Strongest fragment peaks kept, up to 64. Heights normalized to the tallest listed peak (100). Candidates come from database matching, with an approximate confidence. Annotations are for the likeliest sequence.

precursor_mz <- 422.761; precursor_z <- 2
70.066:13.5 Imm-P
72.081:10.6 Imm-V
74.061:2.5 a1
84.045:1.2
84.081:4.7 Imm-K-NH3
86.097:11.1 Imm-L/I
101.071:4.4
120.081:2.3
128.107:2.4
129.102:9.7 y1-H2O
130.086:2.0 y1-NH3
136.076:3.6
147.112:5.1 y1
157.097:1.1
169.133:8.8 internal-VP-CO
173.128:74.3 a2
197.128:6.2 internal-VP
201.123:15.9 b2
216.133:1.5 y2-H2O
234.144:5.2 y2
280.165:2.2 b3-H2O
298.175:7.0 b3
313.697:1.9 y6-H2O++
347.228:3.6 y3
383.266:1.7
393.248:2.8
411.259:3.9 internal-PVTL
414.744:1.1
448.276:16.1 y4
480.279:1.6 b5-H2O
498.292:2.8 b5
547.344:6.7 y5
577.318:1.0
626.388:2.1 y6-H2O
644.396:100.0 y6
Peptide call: TVPVTLSK
Estimated probability: 99%
Elemental formula: C38H69N9O12
Monoisotopic mass: 843.5066 Da
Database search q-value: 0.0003
Precursor neutral mass: 843.507 Da

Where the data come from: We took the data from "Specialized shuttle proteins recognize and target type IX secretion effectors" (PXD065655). Sampled organism(s): Flavobacterium johnsoniae. The protein sample was treated with trypsin for digestion. The spectra were recorded on Q Exactive Plus. Multiply charged fragments may be listed at their singly charged m/z, since the data were charge-deconvoluted.